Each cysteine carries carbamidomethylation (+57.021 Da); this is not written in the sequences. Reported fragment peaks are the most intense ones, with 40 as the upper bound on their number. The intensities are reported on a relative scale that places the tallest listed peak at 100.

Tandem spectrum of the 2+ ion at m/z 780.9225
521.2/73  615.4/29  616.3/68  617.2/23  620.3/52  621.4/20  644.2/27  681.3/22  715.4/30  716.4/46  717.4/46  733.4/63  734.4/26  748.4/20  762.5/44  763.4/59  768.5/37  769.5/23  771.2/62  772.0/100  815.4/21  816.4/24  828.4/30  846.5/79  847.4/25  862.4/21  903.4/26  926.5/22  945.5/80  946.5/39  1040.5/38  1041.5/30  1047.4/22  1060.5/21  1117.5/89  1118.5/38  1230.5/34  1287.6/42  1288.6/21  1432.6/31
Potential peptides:
#1 KSDIGDVILVGGMTR | confident
Chemical formula: C66H117N19O22S
Calculated monoisotopic mass: 1559.8341 Da
Error: -2.4 ppm
Intensity explained: 62%
Backbone bonds with an ion: 9 of 14
Observed mass: 1559.830 Da
Order taken from the database: S2-D3, G11-R15
Ion assignments: 521.2 -> y5 | 616.3 -> b6 | 617.2 -> b6 13C | 620.3 -> y6 | 621.4 -> y6 13C | 715.4 -> b7 | 733.4 -> y7 | 734.4 -> y7 13C | 772.0 -> precursor-H2O++ | 828.4 -> b8 | 846.5 -> y8 | 847.4 -> y8 13C | 945.5 -> y9 | 946.5 -> y9 13C | 1040.5 -> b10 | 1041.5 -> b10 13C | 1060.5 -> y10 | 1117.5 -> y11 | 1118.5 -> y11 13C | 1230.5 -> y12 | 1432.6 -> y14

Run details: Species of origin: Magallana gigas. Experimental condition: material: gill mitochondria; extract: phosphoprotein-enriched mitochondrial proteins. Digestion was done with trypsin. Fragment ions were generated by CID. Fragment tolerance: 0.5 m/z.